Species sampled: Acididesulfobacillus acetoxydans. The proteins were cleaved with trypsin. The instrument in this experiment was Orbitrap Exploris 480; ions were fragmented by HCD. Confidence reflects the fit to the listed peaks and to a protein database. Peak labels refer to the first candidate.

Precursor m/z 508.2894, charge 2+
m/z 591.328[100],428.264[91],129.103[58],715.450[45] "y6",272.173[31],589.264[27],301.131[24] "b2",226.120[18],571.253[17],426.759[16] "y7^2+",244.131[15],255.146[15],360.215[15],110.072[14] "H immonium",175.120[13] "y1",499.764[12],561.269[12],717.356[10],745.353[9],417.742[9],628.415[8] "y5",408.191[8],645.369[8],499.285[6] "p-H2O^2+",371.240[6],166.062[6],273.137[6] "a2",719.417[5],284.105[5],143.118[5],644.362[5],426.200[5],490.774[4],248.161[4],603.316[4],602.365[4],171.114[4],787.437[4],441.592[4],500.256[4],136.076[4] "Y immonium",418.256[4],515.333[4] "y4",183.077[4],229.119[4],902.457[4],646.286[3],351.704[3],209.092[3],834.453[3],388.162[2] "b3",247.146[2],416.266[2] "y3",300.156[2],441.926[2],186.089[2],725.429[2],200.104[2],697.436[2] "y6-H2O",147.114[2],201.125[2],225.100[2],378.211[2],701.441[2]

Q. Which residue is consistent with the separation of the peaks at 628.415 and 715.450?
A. Peak-to-peak difference 87.035; matches serine (S), residue mass 87.032.

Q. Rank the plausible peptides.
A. YHSLVLQR
Probability: 99%

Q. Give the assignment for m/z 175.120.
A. The ion observed at m/z 175.120 is y1. It represents the last residue (R), charge 1+.

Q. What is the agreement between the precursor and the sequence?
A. The calculated m/z equals 508.2878; accordingly, the error equals +3.1 ppm.

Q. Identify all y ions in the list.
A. y1, y3, y4, y5, y6 and y7.

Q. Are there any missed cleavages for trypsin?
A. None present.